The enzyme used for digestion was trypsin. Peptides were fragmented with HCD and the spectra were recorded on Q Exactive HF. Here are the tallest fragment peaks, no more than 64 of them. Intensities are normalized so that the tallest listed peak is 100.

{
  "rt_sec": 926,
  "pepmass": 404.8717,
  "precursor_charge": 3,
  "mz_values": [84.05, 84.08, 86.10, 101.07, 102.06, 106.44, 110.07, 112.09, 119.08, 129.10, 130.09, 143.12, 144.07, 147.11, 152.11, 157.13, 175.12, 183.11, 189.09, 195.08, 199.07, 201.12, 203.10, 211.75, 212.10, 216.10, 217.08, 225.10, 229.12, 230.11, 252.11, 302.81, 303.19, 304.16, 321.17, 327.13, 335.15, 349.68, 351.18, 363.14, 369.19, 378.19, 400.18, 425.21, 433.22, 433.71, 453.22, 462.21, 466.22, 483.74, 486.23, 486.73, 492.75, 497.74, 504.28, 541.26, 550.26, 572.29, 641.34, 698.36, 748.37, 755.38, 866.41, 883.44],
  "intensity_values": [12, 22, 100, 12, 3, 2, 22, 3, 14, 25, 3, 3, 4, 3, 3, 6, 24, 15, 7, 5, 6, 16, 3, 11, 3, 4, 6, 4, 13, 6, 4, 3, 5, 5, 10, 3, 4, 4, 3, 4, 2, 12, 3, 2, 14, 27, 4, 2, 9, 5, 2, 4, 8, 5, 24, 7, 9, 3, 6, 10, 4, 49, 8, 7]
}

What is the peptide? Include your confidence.
LDTQGGHVTER (0.99)

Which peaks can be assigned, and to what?
84.05 imm(E-H2O), 86.10 imm(L/I), 101.07 imm(Q), 102.06 imm(E), 110.07 imm(H), 112.09 imm(R-NH3), 175.12 y1, 189.09 DT-CO internal, 199.07 DT-H2O internal, 201.12 a2, 212.10 TQ-H2O internal, 217.08 DT internal, 229.12 b2, 230.11 TQ internal, 252.11 GGH internal, 304.16 y2, 321.17 y5²⁺, 349.68 y6²⁺, 351.18 GGHV internal, 369.19 y7-H2O²⁺, 378.19 y7²⁺, 433.22 y8-H2O²⁺, 433.71 y8-NH3²⁺, 483.74 y9-H2O²⁺, 492.75 y9²⁺, 504.28 y4, 541.26 y10-H2O²⁺, 550.26 y10²⁺, 641.34 y5, 698.36 y6, 755.38 y7, 866.41 y8-NH3, 883.44 y8